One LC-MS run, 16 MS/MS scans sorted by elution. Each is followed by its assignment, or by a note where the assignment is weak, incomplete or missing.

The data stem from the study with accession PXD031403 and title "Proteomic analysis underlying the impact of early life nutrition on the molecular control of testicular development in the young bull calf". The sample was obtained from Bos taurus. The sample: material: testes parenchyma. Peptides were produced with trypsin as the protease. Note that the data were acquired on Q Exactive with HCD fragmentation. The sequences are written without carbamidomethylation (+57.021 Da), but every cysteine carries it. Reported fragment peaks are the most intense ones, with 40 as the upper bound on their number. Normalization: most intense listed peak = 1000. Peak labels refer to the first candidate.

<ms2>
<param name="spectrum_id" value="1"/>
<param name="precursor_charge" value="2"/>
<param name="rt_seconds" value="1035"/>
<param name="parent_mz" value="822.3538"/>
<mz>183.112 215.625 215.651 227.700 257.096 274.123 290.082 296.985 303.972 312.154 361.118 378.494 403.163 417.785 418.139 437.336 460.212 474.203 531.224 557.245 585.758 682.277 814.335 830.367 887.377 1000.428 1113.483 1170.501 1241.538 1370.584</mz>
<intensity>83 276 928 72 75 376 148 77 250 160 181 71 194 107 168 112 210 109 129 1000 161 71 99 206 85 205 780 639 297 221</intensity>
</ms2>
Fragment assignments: y4 at 460.212 | y8 at 830.367 | y9 at 887.377 | y10 at 1000.428 | y11 at 1113.483 | y11²⁺ at 557.245 | y12 at 1170.501 | y12²⁺ at 585.758 | y13 at 1241.538 | y14 at 1370.584 | b2 at 274.123 | b3 at 403.163 | b4 at 474.203 | b5 at 531.224 | b8 at 814.335 | int. CE at 290.082 | int. CEA at 361.118 | int. CEAG at 418.139
Candidate sequences:
- ICEAGP(+15.99)P(+15.99)GP(+15.99)P(+15.99)GSP(+15.99)GDR - moderate

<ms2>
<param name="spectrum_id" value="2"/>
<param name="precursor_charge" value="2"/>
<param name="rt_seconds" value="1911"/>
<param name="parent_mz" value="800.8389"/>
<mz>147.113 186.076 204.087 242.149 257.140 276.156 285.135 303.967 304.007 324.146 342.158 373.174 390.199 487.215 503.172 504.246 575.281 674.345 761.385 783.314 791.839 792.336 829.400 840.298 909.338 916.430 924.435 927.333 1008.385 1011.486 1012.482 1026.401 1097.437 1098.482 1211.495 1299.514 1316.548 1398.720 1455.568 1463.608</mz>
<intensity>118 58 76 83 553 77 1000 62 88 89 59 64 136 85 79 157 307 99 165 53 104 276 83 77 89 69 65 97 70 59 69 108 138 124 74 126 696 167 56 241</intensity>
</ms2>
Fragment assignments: nothing assigned
Candidate sequences: unidentified

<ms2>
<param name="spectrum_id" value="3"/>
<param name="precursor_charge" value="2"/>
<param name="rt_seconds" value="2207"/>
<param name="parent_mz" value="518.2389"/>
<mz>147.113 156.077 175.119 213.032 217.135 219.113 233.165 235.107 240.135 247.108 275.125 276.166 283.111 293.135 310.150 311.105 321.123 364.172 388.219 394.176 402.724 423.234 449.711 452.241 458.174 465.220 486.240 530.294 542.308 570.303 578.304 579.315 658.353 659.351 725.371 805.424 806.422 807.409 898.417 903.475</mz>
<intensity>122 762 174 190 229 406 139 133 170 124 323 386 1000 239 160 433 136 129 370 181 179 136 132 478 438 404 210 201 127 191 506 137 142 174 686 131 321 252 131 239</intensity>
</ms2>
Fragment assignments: y1 at 156.077 | y2 at 293.135 | y3 at 364.172 | y4 at 465.220 | y5 at 578.304 | y6 at 725.371 | b2 at 311.105 | b3 at 458.174 | y2-H2O at 275.125 | b2-CH4SO at 247.108 | b3-CH4SO at 394.176 | a2 at 283.111 | parent-CH4SO²⁺ at 486.240 | int. TAH at 310.150 | int. LTAH at 423.234
Candidate sequences:
- M(+15.99)YFLTAHH - very high
Modifications: oxidation on M1 | Cleavages seen: 6 of 7 | Organism: Achromobacter lyticus

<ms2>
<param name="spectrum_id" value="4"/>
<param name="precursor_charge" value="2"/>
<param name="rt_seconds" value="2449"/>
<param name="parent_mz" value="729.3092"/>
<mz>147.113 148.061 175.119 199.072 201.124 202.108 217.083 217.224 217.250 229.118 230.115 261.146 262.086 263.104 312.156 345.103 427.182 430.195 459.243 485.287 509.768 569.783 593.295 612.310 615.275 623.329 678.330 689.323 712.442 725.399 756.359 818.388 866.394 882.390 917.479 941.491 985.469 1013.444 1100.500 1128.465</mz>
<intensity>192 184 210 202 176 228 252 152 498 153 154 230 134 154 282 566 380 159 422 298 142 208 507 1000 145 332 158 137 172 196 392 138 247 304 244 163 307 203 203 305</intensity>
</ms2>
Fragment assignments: y1 at 148.061 | y2 at 261.146 | y6 at 678.330 | y8 at 882.390 | y9 at 1013.444 | y10 at 1128.465 | b2 at 217.083 | y4-NH3 at 459.243 | y8-CH4SO at 818.388 | b2-H2O at 199.072 | b3-H2O at 312.156 | b4-H2O at 427.182
Candidate sequences:
- ESIDMGM(+15.99)N(+0.98)SSKIE - moderate
- ESIDM(+15.99)GMN(+0.98)SSKIE - very low
Same sequence; the site is what is uncertain.
Organism: Bos taurus

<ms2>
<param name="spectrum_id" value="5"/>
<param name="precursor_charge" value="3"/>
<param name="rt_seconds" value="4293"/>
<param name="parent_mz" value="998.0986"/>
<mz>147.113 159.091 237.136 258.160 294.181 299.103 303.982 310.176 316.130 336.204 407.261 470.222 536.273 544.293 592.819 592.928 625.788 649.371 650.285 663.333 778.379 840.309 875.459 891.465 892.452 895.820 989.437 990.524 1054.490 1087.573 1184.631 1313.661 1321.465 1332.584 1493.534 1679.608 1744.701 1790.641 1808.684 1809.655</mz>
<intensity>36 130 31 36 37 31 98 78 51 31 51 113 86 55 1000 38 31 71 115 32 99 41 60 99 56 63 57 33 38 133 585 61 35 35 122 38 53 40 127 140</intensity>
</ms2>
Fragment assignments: y1 at 147.113 | y2 at 310.176 | y4 at 536.273 | y6 at 778.379 | y7 at 891.465 | y8 at 990.524 | y9 at 1087.573 | y9²⁺ at 544.293 | y10 at 1184.631 | y10²⁺ at 592.819 | y11 at 1313.661 | b4 at 470.222 | b12 at 1493.534 | b13 at 1679.608 | b13²⁺ at 840.309 | b14 at 1808.684 | b14-H2O at 1790.641 | b14-H2O²⁺ at 895.820 | int. PPV at 294.181 | int. EW at 316.130 | int. PPVIQN at 649.371 | imm(W) at 159.091
Candidate sequences:
- KPEDW(+15.99)DEEM(+15.99)DGEWEPPVIQNPEYK - very low

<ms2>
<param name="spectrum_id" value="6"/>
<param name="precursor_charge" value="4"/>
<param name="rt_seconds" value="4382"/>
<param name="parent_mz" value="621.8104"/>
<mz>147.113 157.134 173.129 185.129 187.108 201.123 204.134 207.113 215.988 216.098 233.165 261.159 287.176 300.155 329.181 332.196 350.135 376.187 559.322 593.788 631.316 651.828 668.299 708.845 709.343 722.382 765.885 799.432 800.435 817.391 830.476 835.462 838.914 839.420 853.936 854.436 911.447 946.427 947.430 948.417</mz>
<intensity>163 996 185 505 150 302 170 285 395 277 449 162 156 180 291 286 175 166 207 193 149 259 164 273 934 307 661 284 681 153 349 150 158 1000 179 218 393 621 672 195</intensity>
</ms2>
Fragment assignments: y5 at 559.322 | y6 at 722.382 | y7 at 835.462 | y15²⁺ at 853.936 | y16²⁺ at 911.447 | b3 at 350.135 | a2 at 207.113 | y15²⁺ iso1 at 854.436
Candidate sequences:
- FSDLSLN(+0.98)GPQDHSHLLYSTVPR - high
Modifications: deamidation on N7 | Cleavages seen: 6 of 21 | Organism: Bos taurus

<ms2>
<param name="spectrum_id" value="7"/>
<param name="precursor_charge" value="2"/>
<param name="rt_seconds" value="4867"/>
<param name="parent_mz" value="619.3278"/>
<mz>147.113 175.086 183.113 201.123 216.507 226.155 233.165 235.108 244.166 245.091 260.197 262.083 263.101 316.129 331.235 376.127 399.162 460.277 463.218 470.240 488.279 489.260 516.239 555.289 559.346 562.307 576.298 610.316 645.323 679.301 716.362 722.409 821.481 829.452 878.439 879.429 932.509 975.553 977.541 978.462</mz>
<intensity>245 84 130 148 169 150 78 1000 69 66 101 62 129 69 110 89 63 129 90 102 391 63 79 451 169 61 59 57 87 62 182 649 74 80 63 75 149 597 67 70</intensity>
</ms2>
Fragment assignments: y1 at 147.113 | y2 at 260.197 | y3 at 331.235 | y4 at 460.277 | y5 at 559.346 | y6 at 722.409 | y7 at 821.481 | y9 at 975.553 | y9²⁺ at 488.279 | b2 at 263.101 | b9 at 978.462 | b2-H2O at 245.091 | b3-H2O at 316.129 | b4-H2O at 399.162 | a2 at 235.108 | parent-H2O²⁺ at 610.316 | int. T(-18.01)V at 183.113 | int. YVEA at 463.218
Candidate sequences:
- DFAT(-18.01)VYVEAIK - moderate

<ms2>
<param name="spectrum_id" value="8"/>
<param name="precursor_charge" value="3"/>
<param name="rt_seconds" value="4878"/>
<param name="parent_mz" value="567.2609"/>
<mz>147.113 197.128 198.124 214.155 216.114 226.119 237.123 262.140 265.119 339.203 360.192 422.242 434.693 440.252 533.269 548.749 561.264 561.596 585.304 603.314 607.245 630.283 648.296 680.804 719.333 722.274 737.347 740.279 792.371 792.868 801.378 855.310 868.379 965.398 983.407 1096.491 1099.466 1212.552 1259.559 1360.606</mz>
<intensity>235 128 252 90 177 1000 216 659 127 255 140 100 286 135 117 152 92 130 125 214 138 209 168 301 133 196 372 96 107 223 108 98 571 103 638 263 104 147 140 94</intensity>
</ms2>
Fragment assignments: nothing assigned
Candidate sequences: no reliable match

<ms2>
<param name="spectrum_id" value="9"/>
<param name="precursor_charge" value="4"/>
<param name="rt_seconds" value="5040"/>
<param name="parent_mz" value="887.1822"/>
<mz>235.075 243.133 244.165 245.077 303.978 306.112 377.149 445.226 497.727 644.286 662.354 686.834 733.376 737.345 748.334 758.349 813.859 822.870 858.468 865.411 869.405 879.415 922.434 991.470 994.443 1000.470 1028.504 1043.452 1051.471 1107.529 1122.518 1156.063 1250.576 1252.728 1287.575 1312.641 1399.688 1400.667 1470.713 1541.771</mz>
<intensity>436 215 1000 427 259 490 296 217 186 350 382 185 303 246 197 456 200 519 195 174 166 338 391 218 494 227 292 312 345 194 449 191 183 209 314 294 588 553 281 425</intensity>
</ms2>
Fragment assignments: y4 at 445.226 | y20²⁺ at 1156.063 | b6 at 737.345 | b7 at 865.411 | b8 at 994.443 | b8²⁺ at 497.727 | b9 at 1107.529 | y17-NH3²⁺ at 991.470
Candidate sequences:
- LHDEEIQELQAQIQEQHVQIDM(+15.99)DVSKPDLT - low

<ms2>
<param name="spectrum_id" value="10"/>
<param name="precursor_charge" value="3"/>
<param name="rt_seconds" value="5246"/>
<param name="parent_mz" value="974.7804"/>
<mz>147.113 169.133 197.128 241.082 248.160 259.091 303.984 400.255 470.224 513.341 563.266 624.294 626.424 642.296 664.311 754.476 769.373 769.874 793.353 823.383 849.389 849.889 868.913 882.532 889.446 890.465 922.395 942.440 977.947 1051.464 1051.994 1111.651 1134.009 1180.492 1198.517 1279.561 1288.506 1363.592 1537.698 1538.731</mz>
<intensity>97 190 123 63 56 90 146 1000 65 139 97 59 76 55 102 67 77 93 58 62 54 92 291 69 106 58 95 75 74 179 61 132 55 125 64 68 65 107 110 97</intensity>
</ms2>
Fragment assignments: y8 at 889.446 | y14²⁺ at 769.373 | y15²⁺ at 849.389 | y17²⁺ at 977.947 | y24²⁺ at 1363.592 | b2 at 197.128 | b5 at 470.224 | a2 at 169.133 | y14²⁺ iso1 at 769.874 | y15²⁺ iso1 at 849.889
Candidate sequences:
- PVASDSTYFAWCPDGEHILTATCAPR - high
Modifications: only the fixed ones | Cleavages seen: 6 of 25 | Organism: Bos taurus

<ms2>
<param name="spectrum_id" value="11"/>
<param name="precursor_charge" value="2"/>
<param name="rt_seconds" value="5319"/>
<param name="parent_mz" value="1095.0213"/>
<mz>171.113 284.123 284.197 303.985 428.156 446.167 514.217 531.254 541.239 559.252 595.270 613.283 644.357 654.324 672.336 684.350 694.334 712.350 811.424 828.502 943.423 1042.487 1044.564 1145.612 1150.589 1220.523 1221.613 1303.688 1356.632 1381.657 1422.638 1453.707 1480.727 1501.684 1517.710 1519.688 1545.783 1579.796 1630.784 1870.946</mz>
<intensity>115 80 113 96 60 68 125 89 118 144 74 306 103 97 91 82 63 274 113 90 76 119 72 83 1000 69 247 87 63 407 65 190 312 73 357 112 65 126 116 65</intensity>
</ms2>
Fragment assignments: y13 at 1517.710 | y14 at 1630.784 | b4 at 446.167 | b5 at 559.252 | b6 at 672.336 | y13-CH4SO at 1453.707 | b4-H2O at 428.156 | b5-H2O at 541.239 | b6-H2O at 654.324 | a5 at 531.254
Candidate sequences:
- SN(+0.98)GWILPTVYQGM(+15.99)YNATTR - low

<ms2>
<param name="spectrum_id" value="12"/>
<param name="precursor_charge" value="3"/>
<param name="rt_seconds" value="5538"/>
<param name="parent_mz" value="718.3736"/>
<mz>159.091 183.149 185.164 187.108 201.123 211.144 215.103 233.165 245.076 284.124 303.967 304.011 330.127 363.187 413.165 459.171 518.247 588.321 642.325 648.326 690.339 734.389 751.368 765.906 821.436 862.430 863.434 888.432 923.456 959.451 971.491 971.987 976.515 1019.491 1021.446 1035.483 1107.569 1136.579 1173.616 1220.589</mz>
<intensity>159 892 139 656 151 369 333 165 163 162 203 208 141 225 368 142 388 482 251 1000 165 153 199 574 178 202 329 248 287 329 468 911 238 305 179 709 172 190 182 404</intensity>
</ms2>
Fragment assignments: y6 at 751.368 | y7 at 888.432 | y10 at 1173.616 | y13²⁺ at 765.906 | y16²⁺ at 923.456 | y17²⁺ at 971.987 | y17³⁺ at 648.326 | b2 at 211.144 | y14-H2O²⁺ at 821.436 | a2 at 183.149 | int. PGE at 284.124 | int. PGEE at 413.165
Candidate sequences:
- PLPGEEPLFTIAHTQEAFR - high
Modifications: none | Cleavages seen: 6 of 18 | Organism: Bos taurus

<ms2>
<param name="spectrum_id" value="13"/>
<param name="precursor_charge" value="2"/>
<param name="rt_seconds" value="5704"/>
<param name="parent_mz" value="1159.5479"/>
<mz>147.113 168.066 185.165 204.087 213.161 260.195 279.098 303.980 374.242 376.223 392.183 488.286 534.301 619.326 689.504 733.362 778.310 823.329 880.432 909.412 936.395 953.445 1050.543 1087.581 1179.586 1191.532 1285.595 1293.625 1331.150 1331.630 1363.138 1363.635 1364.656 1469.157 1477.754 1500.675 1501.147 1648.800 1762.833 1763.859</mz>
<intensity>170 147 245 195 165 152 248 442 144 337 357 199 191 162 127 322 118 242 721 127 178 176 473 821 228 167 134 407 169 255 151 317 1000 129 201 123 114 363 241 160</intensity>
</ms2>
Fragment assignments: y1 at 147.113 | y2 at 260.195 | y3 at 374.242 | y4 at 488.286 | y5 at 619.326 | y6 at 733.362 | y7 at 880.432 | y9 at 1050.543 | y10 at 1179.586 | y11 at 1293.625 | y12 at 1364.656 | y13 at 1477.754 | y15 at 1648.800 | y16 at 1762.833 | b2 at 279.098 | b3 at 392.183 | b8 at 953.445 | b7-NH3 at 823.329 | b8-NH3 at 936.395
Candidate sequences:
- YDLYNGNIANEGIFNMNNIK selected as M+1 - high
- YDLYN(+0.98)GNIANEGIFNMNNIK - very low
A deamidated peptide is hard to tell from a heavier isotope of the unmodified one.
Modifications: none | Cleavages seen: 16 of 19 | Organism: Bos taurus

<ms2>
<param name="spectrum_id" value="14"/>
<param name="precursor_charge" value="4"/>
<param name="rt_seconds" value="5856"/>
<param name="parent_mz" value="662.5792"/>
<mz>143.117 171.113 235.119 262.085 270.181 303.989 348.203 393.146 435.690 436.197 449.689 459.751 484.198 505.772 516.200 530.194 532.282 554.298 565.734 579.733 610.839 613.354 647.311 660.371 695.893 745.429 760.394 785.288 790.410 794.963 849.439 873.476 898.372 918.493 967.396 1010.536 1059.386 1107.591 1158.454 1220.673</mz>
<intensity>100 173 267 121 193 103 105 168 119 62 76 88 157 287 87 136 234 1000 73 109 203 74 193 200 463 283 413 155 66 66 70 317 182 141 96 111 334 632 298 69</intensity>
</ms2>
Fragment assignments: y6 at 532.282 | y7 at 647.311 | y8 at 760.394 | y9 at 873.476 | y10 at 1010.536 | y10²⁺ at 505.772 | y11 at 1107.591 | y11²⁺ at 554.298 | y12 at 1220.673 | y12²⁺ at 610.839 | y13²⁺ at 660.371 | y14²⁺ at 695.893 | y15²⁺ at 745.429 | y16²⁺ at 794.963 | b2 at 262.085 | b8 at 1059.386 | b8²⁺ at 530.194 | b9 at 1158.454 | b9²⁺ at 579.733 | int. VA-CO at 143.117 | int. VA at 171.113 | int. PH at 235.119 | int. VVA at 270.181 | int. LPH at 348.203
Candidate sequences:
- TCEEHQ(+0.98)LCVVAVLPHILDTGAAGR - very low
- TCEEHQLCVVAVLPHILDTGAAGR selected as M+1 - very low
A deamidated peptide is hard to tell from a heavier isotope of the unmodified one.

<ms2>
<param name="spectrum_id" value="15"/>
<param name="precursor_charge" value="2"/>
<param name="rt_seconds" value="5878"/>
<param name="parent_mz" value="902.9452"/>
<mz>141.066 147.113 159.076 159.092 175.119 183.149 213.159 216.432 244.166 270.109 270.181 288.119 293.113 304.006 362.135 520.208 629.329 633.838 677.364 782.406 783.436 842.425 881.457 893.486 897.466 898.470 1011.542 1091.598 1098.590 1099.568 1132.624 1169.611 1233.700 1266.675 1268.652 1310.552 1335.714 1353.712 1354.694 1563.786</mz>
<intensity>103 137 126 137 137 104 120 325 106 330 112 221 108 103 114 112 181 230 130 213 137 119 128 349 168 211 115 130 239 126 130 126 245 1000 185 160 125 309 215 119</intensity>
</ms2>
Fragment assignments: y1 at 147.113 | y7 at 783.436 | y8 at 898.470 | y9 at 1011.542 | y10 at 1098.590 | y11 at 1169.611 | y12 at 1266.675 | y12²⁺ at 633.838 | y13 at 1353.712 | y13²⁺ at 677.364 | b2 at 159.076 | b3 at 288.119 | y8-NH3 at 881.457 | y13-H2O at 1335.714 | b2-H2O at 141.066 | b3-H2O at 270.109 | b5-H2O at 520.208 | int. EY at 293.113
Candidate sequences:
- ASEYSPASLDTFGAFLK selected as M+1 - very high
Modifications: none | Cleavages seen: 10 of 16 | Organism: Bos taurus

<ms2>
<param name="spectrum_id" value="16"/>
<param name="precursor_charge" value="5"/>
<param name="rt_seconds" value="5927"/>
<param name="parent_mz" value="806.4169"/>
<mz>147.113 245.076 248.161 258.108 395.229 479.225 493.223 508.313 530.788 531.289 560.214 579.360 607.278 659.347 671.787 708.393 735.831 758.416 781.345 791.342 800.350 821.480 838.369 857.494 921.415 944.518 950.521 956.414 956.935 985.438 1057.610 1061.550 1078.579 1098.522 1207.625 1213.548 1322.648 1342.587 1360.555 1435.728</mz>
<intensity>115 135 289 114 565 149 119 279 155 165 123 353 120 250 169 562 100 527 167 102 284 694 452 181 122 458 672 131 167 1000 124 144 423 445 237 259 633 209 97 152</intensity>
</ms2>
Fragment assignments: y1 at 147.113 | y2 at 248.161 | y3 at 395.229 | y4 at 508.313 | y6 at 708.393 | y7 at 821.480 | y8 at 950.521 | y9 at 1078.579 | y10 at 1207.625 | y11 at 1322.648 | y12 at 1435.728 | b12²⁺ at 659.347 | y9-NH3 at 1061.550 | y9-H2O²⁺ at 530.788 | int. DE at 245.076 | int. EQ at 258.108 | y9-H2O²⁺ iso1 at 531.289
Candidate sequences:
- DLTHSVLSPPRNLVVSSSDINSDGVLDEQELEALFTK selected as M+3 - high
Modifications: none | Cleavages seen: 12 of 36 | Organism: Bos taurus